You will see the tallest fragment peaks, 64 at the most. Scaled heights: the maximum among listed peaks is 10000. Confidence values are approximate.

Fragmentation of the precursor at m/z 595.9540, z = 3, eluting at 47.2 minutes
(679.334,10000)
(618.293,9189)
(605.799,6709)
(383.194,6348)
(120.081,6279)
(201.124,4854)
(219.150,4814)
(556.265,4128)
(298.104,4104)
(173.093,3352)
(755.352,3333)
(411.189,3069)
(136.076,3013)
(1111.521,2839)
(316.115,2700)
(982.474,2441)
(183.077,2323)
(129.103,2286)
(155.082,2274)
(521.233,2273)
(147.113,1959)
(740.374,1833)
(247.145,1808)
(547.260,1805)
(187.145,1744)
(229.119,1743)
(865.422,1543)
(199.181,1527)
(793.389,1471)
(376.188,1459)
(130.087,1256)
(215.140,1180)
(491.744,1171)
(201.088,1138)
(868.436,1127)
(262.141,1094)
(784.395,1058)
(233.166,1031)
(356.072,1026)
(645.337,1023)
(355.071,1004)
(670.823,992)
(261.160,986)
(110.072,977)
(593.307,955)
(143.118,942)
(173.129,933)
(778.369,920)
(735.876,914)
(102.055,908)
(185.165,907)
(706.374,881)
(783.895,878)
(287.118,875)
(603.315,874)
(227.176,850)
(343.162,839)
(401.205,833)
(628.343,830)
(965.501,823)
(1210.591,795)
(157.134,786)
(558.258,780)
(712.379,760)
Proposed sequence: EADIFVENLHPGAMDK
Reliability: very strong
PTMs: none | Backbone bonds with an ion: 11 of 15 | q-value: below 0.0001 | Stretches of unproven order: E1-A2, P11-M14
Peak assignments: 102.06 [a1], 110.07 [immonium H], 120.08 [immonium F], 129.10 [y1-H2O], 130.09 [y1-NH3], 147.11 [y1], 155.08 [int. PG], 173.09 [a2], 183.08 [b2-H2O], 201.09 [b2], 201.12 [int. DI-CO], 219.15 [int. FV-CO], 229.12 [int. DI], 233.17 [int. IF-CO], 247.15 [int. FV], 261.16 [int. IF], 262.14 [y2], 298.10 [b3-H2O], 316.12 [b3], 343.16 [int. VEN], 376.19 [int. DIF], 411.19 [b4-H2O], 491.74 [y9++], 547.26 [y10-H2O++], 556.27 [y10++], 558.26 [b5-H2O], 605.80 [y11++], 618.29 [y6], 670.82 [y12-NH3++], 679.33 [y12++], 735.88 [y13++], 755.35 [y7], 793.39 [y14++], 868.44 [y8], 982.47 [y9], 1111.52 [y10], 1210.59 [y11]

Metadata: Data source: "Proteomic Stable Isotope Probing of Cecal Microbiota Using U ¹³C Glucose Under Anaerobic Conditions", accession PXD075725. The sample: organism: mouse cecal microbiota; treatment: 100% U-13C glucose labelling; medium: deoxygenated M9 medium with 0.3 g/L sodium thioglycolate; setting: anaerobic incubation. Cleaved with trypsin. Which instrument and fragmentation? Orbitrap Fusion Lumos and HCD.